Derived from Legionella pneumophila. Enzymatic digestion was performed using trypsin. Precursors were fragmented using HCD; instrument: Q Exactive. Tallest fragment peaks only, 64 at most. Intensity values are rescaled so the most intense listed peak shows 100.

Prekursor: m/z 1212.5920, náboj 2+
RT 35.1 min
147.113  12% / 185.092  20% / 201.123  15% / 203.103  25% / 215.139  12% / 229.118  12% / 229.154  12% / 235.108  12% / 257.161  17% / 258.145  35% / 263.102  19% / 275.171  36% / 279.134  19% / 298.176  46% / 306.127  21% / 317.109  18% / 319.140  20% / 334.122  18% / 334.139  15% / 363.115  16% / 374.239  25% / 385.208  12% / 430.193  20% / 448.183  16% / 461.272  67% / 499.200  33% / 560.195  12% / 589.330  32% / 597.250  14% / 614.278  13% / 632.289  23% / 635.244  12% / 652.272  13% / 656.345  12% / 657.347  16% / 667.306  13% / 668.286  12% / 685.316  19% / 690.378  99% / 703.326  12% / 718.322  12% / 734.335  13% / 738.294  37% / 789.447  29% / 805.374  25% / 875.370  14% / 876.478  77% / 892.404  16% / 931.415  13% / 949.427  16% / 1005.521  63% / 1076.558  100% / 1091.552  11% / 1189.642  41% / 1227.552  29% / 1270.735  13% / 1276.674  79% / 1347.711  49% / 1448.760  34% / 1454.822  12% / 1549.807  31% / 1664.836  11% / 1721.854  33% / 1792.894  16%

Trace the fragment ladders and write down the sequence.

The 2+ precursor at m/z 1212.5920 corresponds to a neutral mass of 2423.169 Da.

From a start of water plus a proton (19.018), the y ions read from the C-terminal end:
y1 147.113: +128.095 = K
y2 275.171: +128.058 = Q
y3 374.239: +99.068 = V
y4 461.272: +87.033 = S
y5 589.330: +128.058 = Q
y6 690.378: +101.048 = T
y7 789.447: +99.069 = V
y8 876.478: +87.031 = S
y9 1005.521: +129.043 = E
y10 1076.558: +71.037 = A
y11 1189.642: +113.084 = L/I
y12 1276.674: +87.032 = S
y13 1347.711: +71.037 = A
y14 1448.760: +101.049 = T
y15 1549.807: +101.047 = T
y16 1664.836: +115.029 = D
y17 1721.854: +57.018 = G
y18 1792.894: +71.040 = A
Interval from the last y ion to the full peptide (MH+): 631.28 = unidentified residues

With a proton (1.007) as the starting point, the b ladder from the N-terminus reads:
b2 203.103: +202.096 = a gap that fits A + M, or T + T (order open)
b ion 632.289: +429.186 = unidentified residues
b ion 703.326: +71.037 = A
b ion 875.370: +172.044 = a gap that fits D + G (order open)

Partial sequence: [202.096 Da][429.186 Da]AGDTTASLAESVTQSVQK. Leu and Ile weigh the same, so both are written L.

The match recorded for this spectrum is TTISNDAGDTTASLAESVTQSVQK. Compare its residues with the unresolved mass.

TT weighs 202.095, for the gap of 202.096.
ISND weighs 429.186, for the gap of 429.186.
Its calculated mass is 2423.166 Da, and the precursor gives 2423.169.

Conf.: 0.99
Explained peaks:
  147.113 y1+
  275.171 y2+
  374.239 y3+
  461.272 y4+
  589.330 y5+
  690.378 y6+
  789.447 y7+
  876.478 y8+
  1005.521 y9+
  1076.558 y10+
  1189.642 y11+
  1276.674 y12+
  1347.711 y13+
  1448.760 y14+
  1549.807 y15+
  1664.836 y16+
  1721.854 y17+
  1792.894 y18+
  203.103 b2+
  632.289 b6+
  703.326 b7+
  875.370 b9+
  257.161 y2-H2O+
  258.145 y2-NH3+
  185.092 b2-H2O+
  298.176 b3-H2O+
  385.208 b4-H2O+
  614.278 b6-H2O+
  685.316 b7-H2O+
  201.123 IS internal
  215.139 TI internal
  317.109 SND internal
  430.193 ISND internal